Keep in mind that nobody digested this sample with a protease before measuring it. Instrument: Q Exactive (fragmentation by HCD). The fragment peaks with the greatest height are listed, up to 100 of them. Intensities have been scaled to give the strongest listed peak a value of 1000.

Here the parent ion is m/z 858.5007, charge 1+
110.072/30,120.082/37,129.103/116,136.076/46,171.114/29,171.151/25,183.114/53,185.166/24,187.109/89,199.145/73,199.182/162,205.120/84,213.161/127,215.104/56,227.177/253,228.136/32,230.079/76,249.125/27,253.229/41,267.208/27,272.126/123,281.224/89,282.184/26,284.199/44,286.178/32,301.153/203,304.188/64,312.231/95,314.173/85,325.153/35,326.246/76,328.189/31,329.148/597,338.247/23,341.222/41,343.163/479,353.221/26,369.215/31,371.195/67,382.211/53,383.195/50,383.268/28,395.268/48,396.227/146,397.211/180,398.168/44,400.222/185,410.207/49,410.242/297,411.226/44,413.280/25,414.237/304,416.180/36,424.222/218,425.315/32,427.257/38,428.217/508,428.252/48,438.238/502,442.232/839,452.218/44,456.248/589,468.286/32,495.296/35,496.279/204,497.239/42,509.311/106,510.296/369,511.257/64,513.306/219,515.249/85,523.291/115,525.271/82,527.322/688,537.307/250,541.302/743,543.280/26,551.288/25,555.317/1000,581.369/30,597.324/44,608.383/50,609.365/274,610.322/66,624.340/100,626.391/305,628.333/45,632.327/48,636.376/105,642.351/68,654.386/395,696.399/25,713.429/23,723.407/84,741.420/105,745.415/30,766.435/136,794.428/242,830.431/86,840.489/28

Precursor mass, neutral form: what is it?
Using (m/z − 1.00728) × 1, the mass is 857.493 Da.

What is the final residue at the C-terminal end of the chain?
Valine [V].

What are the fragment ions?
555.317 b6 | 527.322 a6 | 329.148 int(GGDV) | 456.248 b5 | 438.238 b5-H2O | 343.163 int(LGGD) | 654.386 b7 | 626.391 a7 | 227.177 b2 | 537.307 b6-H2O | 199.182 a2 | 272.126 int(GDV) | 636.376 b7-H2O | 741.420 b8 | 187.109 y2-H2O | 314.173 int(DVV) | 205.120 y2 | 723.407 b8-H2O | 230.079 int(GGD) | 371.195 int(GDVV) | 304.188 y3 | 428.252 a5 | 632.327 y7 | 284.199 b3 | 341.222 b4 | 286.178 y3-H2O | 228.136 int(LGG) | 745.415 y8 | 840.489 precursor-H2O | 713.429 a8

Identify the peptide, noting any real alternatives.
LLGGDVVSV 99%

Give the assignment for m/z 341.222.
What appears at m/z 341.222 is b4, namely the first 4 residues (LLGG), charge 1+.

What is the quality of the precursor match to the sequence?
A theoretical m/z of 858.4931 puts the error at +8.8 ppm.

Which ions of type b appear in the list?
b2, b3, b4, b5, b6, b7 and b8.

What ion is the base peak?
For m/z 555.317, the assignment is b6: the first 6 residues (LLGGDV), charge 1+.